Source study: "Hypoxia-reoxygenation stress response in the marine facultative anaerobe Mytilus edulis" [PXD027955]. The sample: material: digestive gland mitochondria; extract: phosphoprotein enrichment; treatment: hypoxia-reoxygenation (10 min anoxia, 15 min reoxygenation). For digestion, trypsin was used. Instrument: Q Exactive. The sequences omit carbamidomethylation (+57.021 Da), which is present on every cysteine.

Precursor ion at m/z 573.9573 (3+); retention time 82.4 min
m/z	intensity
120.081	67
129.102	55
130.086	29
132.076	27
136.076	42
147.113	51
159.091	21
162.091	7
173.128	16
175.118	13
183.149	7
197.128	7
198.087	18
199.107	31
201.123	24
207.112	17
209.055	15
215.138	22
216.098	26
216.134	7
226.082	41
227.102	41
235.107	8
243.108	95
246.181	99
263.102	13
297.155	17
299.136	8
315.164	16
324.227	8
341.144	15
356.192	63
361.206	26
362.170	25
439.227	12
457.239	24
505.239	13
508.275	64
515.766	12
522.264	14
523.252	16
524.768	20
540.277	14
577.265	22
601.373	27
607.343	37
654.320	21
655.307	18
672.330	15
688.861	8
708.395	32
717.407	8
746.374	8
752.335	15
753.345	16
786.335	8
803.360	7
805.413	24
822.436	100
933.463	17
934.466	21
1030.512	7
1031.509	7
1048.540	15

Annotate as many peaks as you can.
147.113: y1
246.181: y2
361.206: y3
508.275: y4
607.343: y5
708.395: y6
822.436: y7
1048.540: y9
524.768: y9++
243.108: b2
356.192: b3
457.239: b4
672.330: b6
129.102: y1-H2O
130.086: y1-NH3
805.413: y7-NH3
933.463: y8-H2O
1030.512: y9-H2O
1031.509: y9-NH3
515.766: y9-H2O++
226.082: b2-NH3
439.227: b4-H2O
540.277: b5-H2O
654.320: b6-H2O
655.307: b6-NH3
173.128: TV-CO internal
197.128: LT-H2O internal
198.087: TN-H2O internal
199.107: PE-CO internal
201.123: TV internal
215.138: LT internal
216.098: TN internal
227.102: PE internal
235.107: FD-CO internal
263.102: FD internal
297.155: NTV-H2O internal
315.164: NTV internal
341.144: NPE internal
362.170: VFD internal
120.081: F immonium

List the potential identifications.
1. NQLTTNPENTVFDVK, very strong, 99%

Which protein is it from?
HSPA5 (MEDL_40066, A0A8S3T5E1), residues 100 to 114; it is shared, with other genes numbering 1.

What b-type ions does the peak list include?
b2, b3, b4 and b6.